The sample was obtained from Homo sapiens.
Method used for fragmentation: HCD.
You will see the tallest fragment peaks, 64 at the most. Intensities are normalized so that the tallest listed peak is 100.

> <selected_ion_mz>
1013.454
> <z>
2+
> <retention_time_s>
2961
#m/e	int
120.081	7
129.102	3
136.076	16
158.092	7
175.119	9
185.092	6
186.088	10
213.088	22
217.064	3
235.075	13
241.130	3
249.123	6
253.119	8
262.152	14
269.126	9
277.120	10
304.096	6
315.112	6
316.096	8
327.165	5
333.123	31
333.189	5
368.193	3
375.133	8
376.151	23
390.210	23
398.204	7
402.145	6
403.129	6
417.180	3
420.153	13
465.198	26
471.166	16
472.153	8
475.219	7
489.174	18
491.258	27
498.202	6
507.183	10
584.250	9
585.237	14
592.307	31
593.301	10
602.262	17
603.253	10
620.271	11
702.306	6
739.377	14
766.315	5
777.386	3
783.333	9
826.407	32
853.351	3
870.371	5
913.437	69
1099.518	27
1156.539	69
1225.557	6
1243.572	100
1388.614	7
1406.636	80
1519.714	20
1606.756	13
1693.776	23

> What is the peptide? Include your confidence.
NAM(ox)SSLYSGWSSFTTGASR (prob. 99%)

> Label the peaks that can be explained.
imm F 120.08, imm Y 136.08, a2 158.09, y1 175.12, b2 186.09, int M(ox)S-H2O 217.06, int M(ox)S 235.08, int FT 249.12, y2 262.15, b3-CH4SO 269.13, b3-H2O 315.11, b3-NH3 316.10, b3 333.12, y3 333.19, y4 390.21, b4-H2O 402.15, b4-NH3 403.13, b4 420.15, b5-H2O 489.17, y5 491.26, b5 507.18, y6 592.31, b6-H2O 602.26, b6 620.27, y7 739.38, b7-NH3 766.32, b7 783.33, y8 826.41, b8 870.37, y9 913.44, y10 1099.52, y11 1156.54, y12-H2O 1225.56, y12 1243.57, y13-H2O 1388.61, y13 1406.64, y14 1519.71, y15 1606.76, y16 1693.78